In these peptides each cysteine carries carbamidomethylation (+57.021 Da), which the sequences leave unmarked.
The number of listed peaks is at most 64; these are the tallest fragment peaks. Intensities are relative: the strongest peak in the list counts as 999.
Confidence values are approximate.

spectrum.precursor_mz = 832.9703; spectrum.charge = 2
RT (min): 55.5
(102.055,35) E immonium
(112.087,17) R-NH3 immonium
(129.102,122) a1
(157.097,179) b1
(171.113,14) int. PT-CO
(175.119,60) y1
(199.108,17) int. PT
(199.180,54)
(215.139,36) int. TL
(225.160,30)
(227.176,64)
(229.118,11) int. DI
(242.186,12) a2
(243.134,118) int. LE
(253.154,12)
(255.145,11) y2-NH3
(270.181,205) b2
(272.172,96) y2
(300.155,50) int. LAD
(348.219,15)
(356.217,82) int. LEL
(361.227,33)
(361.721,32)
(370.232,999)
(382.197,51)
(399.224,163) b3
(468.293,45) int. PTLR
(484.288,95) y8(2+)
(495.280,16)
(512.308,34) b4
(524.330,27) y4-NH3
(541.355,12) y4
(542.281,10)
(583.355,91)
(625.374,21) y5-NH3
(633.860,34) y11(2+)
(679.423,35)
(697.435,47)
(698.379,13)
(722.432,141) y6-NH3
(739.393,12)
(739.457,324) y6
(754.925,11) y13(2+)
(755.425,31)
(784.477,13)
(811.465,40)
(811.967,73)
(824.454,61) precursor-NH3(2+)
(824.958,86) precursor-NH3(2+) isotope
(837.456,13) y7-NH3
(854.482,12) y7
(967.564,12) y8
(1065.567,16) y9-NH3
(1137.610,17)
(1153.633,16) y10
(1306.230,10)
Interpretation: [Carbamyl]-LLELADIDPTLRPR
Est. probability: 0.99
Alternative assignments: nothing close
PTMs: carbamylation on the N-terminus
Theoretical neutral mass: 1663.9257 Da
Precursor mass error: +0.2 ppm
Source protein: Dimethyladenosine transferase 1, mitochondrial (TFB1M, Q8WVM0)
Residues whose order the peaks leave open: A5-D6, P9-T10, L11-R12

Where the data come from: The sample comes from Homo sapiens. FASP tryptic digestion, TMT-10plex labelling, pooled and separated by HiRIEF isoelectric focusing (IPG strips), fractions run on nano C18 LC with Q Exactive, HCD MS/MS top 5. Conditions of this sample: strain: U1810; material: lung cancer cell line cells; time: 32 h after transfection; method: TMT-10plex, HiRIEF, Q Exactive. The peptides result from digestion with trypsin. Tandem mass spectra were obtained by HCD.